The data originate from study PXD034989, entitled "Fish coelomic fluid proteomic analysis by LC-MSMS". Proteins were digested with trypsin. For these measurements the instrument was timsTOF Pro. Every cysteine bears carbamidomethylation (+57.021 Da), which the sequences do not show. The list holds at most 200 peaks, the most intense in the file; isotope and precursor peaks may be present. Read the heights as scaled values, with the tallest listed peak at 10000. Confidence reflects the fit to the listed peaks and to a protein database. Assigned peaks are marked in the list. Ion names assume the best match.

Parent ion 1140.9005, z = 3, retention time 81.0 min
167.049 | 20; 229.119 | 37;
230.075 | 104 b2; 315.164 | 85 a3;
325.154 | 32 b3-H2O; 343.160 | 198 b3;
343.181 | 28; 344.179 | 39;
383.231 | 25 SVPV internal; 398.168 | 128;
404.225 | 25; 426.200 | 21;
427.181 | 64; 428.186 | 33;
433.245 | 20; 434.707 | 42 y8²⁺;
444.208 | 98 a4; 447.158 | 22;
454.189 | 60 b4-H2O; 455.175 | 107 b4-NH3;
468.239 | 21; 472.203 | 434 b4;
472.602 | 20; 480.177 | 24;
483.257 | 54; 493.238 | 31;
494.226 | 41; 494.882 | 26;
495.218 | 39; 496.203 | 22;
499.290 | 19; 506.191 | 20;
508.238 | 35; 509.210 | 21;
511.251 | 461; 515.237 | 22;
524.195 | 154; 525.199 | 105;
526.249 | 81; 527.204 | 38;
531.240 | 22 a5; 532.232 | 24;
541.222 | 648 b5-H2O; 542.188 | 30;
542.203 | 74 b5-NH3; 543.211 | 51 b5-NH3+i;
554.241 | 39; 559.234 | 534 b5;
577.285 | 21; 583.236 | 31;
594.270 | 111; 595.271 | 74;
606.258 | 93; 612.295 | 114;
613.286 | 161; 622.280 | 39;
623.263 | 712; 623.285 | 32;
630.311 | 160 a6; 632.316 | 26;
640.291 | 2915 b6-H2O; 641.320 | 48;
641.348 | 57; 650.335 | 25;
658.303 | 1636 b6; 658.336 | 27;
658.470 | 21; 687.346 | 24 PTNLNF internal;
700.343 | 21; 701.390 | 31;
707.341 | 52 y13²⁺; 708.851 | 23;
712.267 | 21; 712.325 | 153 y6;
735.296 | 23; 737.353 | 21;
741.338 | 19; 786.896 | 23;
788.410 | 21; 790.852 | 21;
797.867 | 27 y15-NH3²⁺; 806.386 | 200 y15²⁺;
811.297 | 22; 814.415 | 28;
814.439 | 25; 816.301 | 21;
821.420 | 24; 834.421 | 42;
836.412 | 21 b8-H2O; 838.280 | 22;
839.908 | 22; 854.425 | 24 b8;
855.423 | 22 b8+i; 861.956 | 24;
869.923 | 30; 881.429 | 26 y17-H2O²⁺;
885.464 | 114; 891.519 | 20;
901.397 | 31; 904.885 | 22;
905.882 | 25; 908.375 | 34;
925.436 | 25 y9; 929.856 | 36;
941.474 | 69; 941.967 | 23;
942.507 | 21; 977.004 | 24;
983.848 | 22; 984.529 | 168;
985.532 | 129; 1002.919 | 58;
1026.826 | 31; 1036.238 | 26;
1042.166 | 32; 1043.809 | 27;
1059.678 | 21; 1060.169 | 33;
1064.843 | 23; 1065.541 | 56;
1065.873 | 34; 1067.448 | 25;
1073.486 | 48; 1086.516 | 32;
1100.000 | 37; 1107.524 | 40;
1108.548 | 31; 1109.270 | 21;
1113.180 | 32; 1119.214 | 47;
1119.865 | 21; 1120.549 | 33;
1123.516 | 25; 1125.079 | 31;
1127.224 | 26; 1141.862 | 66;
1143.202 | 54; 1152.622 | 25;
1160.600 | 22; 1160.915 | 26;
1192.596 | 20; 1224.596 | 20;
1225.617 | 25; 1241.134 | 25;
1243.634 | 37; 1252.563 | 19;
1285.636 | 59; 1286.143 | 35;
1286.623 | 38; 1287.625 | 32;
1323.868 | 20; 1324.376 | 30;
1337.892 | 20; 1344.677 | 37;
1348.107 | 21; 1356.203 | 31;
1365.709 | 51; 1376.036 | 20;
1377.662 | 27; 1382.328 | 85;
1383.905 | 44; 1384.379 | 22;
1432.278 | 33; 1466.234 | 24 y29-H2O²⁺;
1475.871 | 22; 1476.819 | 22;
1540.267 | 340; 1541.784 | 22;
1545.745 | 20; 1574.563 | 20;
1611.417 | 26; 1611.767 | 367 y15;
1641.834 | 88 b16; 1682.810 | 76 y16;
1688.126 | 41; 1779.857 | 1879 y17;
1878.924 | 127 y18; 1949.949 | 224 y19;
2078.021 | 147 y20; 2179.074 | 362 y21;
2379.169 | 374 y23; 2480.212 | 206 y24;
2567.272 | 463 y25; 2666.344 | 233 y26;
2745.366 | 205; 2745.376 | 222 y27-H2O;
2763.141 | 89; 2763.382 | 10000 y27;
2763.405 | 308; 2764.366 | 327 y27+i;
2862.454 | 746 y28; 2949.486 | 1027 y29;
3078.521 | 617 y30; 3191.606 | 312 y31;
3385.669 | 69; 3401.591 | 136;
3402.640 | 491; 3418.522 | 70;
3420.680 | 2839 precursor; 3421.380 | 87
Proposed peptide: DNLESVPVSTTVTQAVPAPTNLNFGGVGPDHMR (secure, 99%)
Mods: none; Monoisotopic mass: 3419.6780 Da; Error: +0.5 ppm; Share of listed intensity explained: 77%; Bonds covered: 20 of 32; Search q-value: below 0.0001; Observed mass: 3419.680 Da; Residues the ladder does not order: D1-N2, T11-V12, P19-T20, N21-F24, G26-V27, G28-R33